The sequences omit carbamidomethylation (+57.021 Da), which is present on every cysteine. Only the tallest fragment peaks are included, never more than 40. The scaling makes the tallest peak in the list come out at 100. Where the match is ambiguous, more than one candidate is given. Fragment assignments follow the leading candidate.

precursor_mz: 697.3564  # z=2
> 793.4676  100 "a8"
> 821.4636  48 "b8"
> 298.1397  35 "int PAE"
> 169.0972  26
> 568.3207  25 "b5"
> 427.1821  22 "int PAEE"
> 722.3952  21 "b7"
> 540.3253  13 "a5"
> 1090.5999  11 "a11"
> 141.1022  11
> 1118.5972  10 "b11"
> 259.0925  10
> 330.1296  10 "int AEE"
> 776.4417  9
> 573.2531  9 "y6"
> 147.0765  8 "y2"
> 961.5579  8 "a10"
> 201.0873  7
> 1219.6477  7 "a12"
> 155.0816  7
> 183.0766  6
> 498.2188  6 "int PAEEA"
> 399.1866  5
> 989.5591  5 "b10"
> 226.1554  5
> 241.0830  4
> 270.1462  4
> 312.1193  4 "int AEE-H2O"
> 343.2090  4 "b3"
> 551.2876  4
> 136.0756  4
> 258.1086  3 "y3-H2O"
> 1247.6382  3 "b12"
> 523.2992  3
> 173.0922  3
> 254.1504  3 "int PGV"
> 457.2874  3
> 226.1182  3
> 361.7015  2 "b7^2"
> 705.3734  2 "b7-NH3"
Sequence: RVSPQPGVPAEEAG (confident, 99%)
Mods: none
Molecular formula: C59H96N18O21
Monoisotopic mass: 1392.6997 Da
Mass error: -1.1 ppm
Matched intensity: 76%
Bond coverage: 7 of 13
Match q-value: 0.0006

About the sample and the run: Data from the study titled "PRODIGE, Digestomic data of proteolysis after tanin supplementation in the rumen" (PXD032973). The sample was prepared from Medicago x varia. Digestion: none; peptides measured without protease treatment.